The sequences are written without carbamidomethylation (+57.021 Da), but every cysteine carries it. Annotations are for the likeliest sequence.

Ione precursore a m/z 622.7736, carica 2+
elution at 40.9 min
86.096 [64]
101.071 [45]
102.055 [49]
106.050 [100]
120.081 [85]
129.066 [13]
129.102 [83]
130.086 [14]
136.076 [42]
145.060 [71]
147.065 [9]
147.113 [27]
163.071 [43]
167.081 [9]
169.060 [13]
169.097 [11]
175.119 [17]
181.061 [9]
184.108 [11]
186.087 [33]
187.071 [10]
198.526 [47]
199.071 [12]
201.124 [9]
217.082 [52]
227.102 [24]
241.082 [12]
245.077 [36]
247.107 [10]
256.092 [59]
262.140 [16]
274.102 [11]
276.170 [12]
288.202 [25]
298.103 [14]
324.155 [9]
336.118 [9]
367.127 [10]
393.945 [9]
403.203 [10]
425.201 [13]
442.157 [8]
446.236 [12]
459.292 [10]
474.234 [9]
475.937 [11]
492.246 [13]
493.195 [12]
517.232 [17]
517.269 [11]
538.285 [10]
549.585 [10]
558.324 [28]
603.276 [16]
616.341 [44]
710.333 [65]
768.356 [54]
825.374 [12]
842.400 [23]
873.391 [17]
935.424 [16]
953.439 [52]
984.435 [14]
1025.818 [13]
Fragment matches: y(1) +S = 106.050 | y(2) +G = 163.071 | b(2) +KF = 276.170 | b(4) +TD = 492.246 | b(6) +EF = 768.356 | b(7) +G = 825.374 | b(8) +Q = 953.439 | y(2)-H2O = 145.060 | y(3)-H2O = 274.102 | b(4)-H2O = 474.234 | b(5)-H2O = 603.276 | b(8)-H2O = 935.424 | FTDE internal = 493.195 | imm Q = 101.071 | imm E = 102.055 | imm F = 120.081
Best match: KFTDEFGQEGS
How sure: 0.99
PTMs: none | Formula: C54H77N13O21 | Calculated mass: 1243.5357 Da | Error: -2.4 ppm | From protein: vesicle-fusing ATPase (G4VPD0)

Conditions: Source organism: Schistosoma mansoni. Experimental condition: material: esophageal fragment of adult worm; time: adult, 45 days after mouse infection. Proteolysis was carried out with trypsin. Instrument: Q Exactive HF.